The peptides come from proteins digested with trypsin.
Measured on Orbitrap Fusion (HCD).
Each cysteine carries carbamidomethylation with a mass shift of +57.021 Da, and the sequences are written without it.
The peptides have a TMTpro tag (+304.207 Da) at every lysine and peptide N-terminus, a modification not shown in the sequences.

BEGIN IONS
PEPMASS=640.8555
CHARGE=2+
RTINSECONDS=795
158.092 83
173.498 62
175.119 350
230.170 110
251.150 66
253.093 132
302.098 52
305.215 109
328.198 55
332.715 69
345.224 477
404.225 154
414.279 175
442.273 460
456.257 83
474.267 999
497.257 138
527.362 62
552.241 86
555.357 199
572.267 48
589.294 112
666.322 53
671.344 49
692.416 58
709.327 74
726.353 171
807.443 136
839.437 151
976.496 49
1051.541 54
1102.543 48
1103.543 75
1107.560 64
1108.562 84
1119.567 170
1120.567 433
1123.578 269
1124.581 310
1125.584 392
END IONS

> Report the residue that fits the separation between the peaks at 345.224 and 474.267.
Observed 129.043, residue mass 129.043, matched to glutamate (E).

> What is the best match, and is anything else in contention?
* HIHDEGLR | 99%

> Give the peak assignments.
y1 175.119
y3 345.224
y4 474.267
y5 589.294
y6 726.353
y7 839.437
b1 442.273
b2 555.357
b3 692.416
b4 807.443
b4++ 404.225
b6++ 497.257
y1-NH3 158.092
y3-NH3 328.198
y4-H2O 456.257
y5-NH3 572.267
y6-NH3 709.327
a1 414.279
a2 527.362
IH internal 251.150
HD internal 253.093
DEG internal 302.098
whole tag 305.215

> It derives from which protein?
Cullin 2 (Cul2, D4A0H4), residues 318 to 325 (other genes whose proteins hold it: 1).

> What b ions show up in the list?
b1, b2, b3, b4 and b6.

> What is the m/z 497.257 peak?
The ion b6++ accounts for m/z 497.257: the first 6 residues (HIHDEG), charge 2+.